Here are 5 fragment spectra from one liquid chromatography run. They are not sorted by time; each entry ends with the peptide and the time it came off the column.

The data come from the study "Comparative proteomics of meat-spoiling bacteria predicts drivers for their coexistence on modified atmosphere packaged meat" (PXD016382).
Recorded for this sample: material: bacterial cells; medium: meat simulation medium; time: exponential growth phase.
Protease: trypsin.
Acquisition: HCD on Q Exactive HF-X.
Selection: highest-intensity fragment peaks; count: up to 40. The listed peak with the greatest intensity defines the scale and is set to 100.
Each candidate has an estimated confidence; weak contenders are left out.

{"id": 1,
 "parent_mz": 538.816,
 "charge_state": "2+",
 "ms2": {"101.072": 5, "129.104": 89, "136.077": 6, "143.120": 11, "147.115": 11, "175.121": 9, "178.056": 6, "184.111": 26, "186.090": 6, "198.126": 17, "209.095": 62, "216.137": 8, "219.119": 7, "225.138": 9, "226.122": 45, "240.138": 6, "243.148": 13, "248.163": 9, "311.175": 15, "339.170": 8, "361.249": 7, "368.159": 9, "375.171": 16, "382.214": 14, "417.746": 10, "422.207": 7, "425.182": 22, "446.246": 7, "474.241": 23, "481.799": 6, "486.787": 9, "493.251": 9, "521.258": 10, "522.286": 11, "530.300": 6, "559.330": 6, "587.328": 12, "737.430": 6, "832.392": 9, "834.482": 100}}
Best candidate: NKPYNVLTK (prob. 99%)
What each peak is:
147.12	y1 +K
248.16	y2 +T
361.25	y3 +L
737.43	y6 +YNV
834.48	y7 +P
417.75	y7++
481.80	y8++ +K
243.15	b2 +NK
129.10	y1-H2O
225.14	b2-H2O
226.12	b2-NH3
530.30	prec-NH3++
375.17	int PYN
474.24	int PYNV
587.33	int PYNVL
136.08	Y immonium
Recorded at 30.4 min

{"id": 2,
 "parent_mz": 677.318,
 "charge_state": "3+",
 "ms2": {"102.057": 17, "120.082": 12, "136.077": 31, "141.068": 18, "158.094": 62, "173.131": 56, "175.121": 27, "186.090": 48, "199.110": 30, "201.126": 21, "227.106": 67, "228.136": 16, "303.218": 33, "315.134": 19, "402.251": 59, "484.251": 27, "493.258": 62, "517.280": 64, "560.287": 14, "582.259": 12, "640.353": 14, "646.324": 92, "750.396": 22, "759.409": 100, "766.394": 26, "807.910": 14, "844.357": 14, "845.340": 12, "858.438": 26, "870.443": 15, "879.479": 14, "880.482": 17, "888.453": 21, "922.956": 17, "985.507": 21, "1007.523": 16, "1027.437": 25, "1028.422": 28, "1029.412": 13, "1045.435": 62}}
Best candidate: SIEDHFDSNPELEN(deam)NLR (prob. 98%)
What each peak is:
175.12	y1 +R
402.25	y3 +NL
517.28	y4 +N(deam)
646.32	y5 +E
759.41	y6 +L
888.45	y7 +E
985.51	y8 +P
493.26	y8++
201.13	b2 +SI
582.26	b5 +EDH
844.36	b7 +FD
1045.44	b9 +SN
158.09	y1-NH3
870.44	y7-H2O
484.25	y8-H2O++
173.13	a2
199.11	int PE-CO
227.11	int PE
228.14	int NL
102.06	E immonium
120.08	F immonium
Recorded at 43.5 min

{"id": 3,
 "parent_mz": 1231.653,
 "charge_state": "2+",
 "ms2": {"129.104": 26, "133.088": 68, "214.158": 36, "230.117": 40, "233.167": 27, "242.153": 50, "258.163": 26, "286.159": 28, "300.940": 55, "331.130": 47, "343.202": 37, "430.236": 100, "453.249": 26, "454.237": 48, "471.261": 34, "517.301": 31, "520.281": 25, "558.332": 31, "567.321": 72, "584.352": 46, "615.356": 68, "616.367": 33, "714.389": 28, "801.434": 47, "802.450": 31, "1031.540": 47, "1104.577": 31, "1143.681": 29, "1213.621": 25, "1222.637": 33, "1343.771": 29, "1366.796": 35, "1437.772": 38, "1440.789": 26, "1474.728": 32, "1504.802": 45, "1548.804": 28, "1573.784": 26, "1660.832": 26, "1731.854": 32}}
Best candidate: QITQLFASVDNTLTEWGKPTVN (prob. 99%)
What each peak is:
430.24	y4
558.33	y5 +K
615.36	y6 +G
801.43	y7 +W
1031.54	y9 +TE
1474.73	y13
1573.78	y14 +V
1660.83	y15 +S
1731.85	y16 +A
242.15	b2 +QI
343.20	b3 +T
471.26	b4 +Q
584.35	b5 +L
802.45	b7 +FA
453.25	b4-H2O
454.24	b4-NH3
567.32	b5-NH3
714.39	b6-NH3
214.16	a2
1222.64	prec-H2O++
230.12	int TQ
331.13	int DNT
Recorded at 64.6 min

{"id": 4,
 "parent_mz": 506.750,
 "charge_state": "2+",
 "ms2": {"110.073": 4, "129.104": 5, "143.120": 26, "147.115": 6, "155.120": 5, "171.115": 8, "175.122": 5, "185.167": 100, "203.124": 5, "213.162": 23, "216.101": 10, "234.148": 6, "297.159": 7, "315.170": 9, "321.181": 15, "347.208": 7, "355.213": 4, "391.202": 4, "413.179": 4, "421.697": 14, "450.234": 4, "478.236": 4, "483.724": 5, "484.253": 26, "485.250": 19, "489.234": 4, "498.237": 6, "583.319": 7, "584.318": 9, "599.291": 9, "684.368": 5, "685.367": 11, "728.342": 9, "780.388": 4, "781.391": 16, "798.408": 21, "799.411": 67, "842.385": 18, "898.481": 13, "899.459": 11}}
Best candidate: GLNEDHATR (prob. 99%)
What each peak is:
175.12	y1 +R
347.21	y3 +AT
599.29	y5 +DH
728.34	y6 +E
842.39	y7 +N
421.70	y7++
478.24	y8++ +L
171.12	b2 +GL
413.18	y7-NH3++
143.12	a2
498.24	prec-NH3++
110.07	H immonium
Recorded at 31.8 min

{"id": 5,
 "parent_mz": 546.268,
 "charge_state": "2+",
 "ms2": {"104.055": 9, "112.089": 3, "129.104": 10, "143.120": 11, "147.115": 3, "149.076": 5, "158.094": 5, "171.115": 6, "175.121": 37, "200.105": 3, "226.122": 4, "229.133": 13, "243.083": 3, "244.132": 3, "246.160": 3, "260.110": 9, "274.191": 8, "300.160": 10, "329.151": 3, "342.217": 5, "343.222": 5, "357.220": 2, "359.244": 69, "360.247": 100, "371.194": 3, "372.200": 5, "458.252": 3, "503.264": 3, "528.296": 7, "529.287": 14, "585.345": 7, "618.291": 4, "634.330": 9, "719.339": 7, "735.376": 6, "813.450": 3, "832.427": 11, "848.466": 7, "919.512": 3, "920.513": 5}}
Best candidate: MQLTN(deam)NDVR (prob. 95%)
What each peak is:
175.12	y1 +R
274.19	y2 +V
503.26	y4 +ND
618.29	y5 +N(deam)
719.34	y6 +T
832.43	y7 +L
260.11	b2 +MQ
158.09	y1-NH3
243.08	b2-NH3
329.15	int NDV
104.06	M immonium
112.09	R-NH3 immonium
Recorded at 33.6 min